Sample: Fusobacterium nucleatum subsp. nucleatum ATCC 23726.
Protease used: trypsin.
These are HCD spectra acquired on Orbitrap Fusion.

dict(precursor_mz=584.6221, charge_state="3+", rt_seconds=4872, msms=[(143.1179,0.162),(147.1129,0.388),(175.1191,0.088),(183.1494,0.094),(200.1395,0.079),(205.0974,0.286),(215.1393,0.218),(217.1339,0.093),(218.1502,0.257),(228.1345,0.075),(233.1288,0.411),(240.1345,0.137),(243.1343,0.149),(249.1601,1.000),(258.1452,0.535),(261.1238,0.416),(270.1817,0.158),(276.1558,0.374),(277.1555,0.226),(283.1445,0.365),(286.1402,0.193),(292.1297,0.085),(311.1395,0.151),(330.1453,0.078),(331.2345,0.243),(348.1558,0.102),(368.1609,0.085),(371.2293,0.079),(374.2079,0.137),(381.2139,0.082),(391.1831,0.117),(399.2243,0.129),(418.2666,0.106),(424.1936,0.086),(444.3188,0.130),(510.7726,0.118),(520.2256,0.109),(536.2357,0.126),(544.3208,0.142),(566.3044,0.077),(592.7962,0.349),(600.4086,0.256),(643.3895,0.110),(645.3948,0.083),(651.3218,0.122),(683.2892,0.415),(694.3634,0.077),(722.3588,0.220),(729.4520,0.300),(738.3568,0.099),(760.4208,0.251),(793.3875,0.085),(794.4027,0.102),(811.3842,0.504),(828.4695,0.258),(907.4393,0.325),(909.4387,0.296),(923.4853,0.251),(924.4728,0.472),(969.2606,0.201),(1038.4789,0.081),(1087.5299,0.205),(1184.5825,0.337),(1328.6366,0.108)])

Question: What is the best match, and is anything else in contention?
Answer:
- IYFGSPYIKYEDEK: secure

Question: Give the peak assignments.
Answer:
249.16 a2
258.15 y2-H2O
811.38 y6
924.47 y7
261.12 int PY
683.29 y5
233.13 int PY-CO
147.11 y1
276.16 y2
283.14 int YF-CO
592.80 y9^2
1184.58 y9
907.44 y7-NH3
205.10 int FG
277.16 b2
1087.53 y8
311.14 int YF
374.21 int PYI
536.24 int KYED
391.18 y3
520.23 y4
1328.64 y11
348.16 int SPY
738.36 y12^2
292.13 int FGS
368.16 int YFG
330.15 int SPY-H2O

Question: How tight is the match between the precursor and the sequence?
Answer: -0.5 ppm, based on a calculated m/z of 584.6224.

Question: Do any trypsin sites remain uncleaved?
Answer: 1, namely after K9.